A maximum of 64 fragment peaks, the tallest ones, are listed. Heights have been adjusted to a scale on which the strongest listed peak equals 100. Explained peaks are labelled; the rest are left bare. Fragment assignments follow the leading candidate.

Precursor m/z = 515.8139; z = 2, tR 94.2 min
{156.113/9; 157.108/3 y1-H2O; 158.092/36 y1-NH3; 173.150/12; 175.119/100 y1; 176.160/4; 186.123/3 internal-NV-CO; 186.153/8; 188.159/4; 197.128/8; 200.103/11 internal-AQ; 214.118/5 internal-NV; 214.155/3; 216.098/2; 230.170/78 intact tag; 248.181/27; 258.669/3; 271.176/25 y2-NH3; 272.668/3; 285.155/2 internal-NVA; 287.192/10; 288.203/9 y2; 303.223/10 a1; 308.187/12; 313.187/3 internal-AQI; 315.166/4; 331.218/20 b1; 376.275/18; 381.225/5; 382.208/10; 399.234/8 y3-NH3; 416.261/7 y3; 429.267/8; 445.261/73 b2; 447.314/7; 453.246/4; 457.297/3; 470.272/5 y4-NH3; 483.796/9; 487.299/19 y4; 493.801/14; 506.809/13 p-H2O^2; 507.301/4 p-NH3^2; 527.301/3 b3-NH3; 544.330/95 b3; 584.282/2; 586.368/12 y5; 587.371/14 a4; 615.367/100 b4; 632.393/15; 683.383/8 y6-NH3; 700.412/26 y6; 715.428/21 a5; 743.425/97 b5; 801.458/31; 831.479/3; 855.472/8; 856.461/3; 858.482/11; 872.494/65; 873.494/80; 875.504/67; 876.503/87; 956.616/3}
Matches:
#1 [+229.1629]-TNVAQIR, 99%
Elemental formula: C41[13C]4H80N13[15N]O13
Calculated mass: 1029.6134 Da
Precursor error: -0.1 ppm
Cleavages seen: 6 of 6

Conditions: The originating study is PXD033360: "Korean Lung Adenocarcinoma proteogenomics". The sample is from Homo sapiens. Sample conditions: material: lung tissue; clinical group: never-smoker lung adenocarcinoma without EGFR or ALK alteration; extract: tryptic peptides, high-pH reversed-phase fraction, global proteome; fraction: 14. The proteins underwent trypsin digestion. Data were collected with HCD fragmentation on Q Exactive.